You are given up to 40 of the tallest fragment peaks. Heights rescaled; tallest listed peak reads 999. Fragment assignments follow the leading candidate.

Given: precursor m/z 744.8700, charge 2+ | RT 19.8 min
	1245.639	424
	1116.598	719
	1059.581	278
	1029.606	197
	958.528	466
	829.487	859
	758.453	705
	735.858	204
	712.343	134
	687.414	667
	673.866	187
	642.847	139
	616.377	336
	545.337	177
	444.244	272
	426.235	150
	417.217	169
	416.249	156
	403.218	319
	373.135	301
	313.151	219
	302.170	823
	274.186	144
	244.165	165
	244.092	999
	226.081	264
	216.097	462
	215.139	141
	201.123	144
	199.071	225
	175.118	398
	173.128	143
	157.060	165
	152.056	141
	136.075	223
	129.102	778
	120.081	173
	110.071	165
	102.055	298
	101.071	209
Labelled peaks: y1 +R at 175.118, y2 +V at 274.186, y5 +TAV at 545.337, y6 +A at 616.377, y7 +A at 687.414, y8 +A at 758.453, y9 +A at 829.487, y10 +E at 958.528, y11 +T at 1059.581, y12 +G at 1116.598, y13 +E at 1245.639, b2 +NE at 244.092, b3 +E at 373.135, b2-H2O at 226.081, a2 at 216.097, prec-H2O 2+ at 735.858, Imm-E at 102.055
Match: NEEGTEAAAATAVVR
Confidence: 99%
Calculated mass: 1487.7216 Da
Bonds covered: 11 of 14
Organism: Homo sapiens
Neutral mass: 1487.725 Da

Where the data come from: The sample originates from Homo sapiens. The technique used to fragment the peptides was HCD.